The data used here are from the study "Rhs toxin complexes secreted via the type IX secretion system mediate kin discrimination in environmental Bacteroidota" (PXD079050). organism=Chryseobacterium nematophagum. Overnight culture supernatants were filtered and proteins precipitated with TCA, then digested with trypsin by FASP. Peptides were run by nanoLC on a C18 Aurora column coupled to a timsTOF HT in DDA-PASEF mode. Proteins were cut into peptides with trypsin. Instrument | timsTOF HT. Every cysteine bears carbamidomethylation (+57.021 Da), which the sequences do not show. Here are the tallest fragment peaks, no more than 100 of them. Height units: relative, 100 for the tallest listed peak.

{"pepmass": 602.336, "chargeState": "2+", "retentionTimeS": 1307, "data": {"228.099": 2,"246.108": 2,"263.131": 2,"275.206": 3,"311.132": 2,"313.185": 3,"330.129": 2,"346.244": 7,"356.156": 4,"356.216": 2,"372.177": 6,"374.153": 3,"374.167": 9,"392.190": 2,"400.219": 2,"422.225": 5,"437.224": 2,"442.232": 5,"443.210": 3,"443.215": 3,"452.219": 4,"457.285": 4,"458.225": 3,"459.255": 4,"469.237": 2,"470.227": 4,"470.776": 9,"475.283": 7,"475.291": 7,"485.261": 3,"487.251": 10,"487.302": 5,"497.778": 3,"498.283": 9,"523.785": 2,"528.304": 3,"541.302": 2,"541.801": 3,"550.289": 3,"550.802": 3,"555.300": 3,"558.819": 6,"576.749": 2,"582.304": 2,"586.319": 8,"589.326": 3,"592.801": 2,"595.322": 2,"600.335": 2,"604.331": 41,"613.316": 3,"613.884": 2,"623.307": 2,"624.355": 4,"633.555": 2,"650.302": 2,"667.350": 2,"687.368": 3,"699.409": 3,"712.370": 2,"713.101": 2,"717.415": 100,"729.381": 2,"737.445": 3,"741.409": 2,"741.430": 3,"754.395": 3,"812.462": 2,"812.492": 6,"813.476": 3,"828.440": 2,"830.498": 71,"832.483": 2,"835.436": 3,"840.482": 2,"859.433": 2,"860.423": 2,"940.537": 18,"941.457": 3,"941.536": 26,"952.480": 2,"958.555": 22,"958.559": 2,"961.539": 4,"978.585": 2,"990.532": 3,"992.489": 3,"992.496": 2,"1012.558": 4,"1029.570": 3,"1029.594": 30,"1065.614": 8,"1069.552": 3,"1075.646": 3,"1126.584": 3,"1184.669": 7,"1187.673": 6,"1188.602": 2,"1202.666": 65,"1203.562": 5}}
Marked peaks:
275.206 → y2+
346.244 → y3+
475.291 → y4+
604.331 → y5+
717.415 → y6+
830.498 → y7+
958.555 → y8+
1029.594 → y9+
558.819 → y10++
246.108 → b3+
374.167 → b4+
487.251 → b5+
600.335 → b6+
729.381 → b7+
586.319 → y5-H2O+
699.409 → y6-H2O+
812.492 → y7-H2O+
813.476 → y7-NH3+
940.537 → y8-H2O+
941.536 → y8-NH3+
470.776 → y8-H2O++
1012.558 → y9-NH3+
228.099 → b3-H2O+
356.156 → b4-H2O+
469.237 → b5-H2O+
470.227 → b5-NH3+
459.255 → a5+
313.185 → internal-AQL
330.129 → internal-EEA
356.216 → internal-LIE
372.177 → internal-IEE
400.219 → internal-SAQL
443.215 → internal-IEEA
458.225 → internal-EEAK
485.261 → internal-LIEE
Putative peptide: SSAQLIEEAKK
Est. probability: 99%
PTMs: none
Formula: C51H90N14O19
Bond coverage: 9 of 10
Order not shown by the fragments: none
Probably mixed in: HSQLLHAGAIR [z=2] - y5+ 487.302, y6+ 624.355, y7+ 737.445, y9+ 978.585, y10+ 1065.614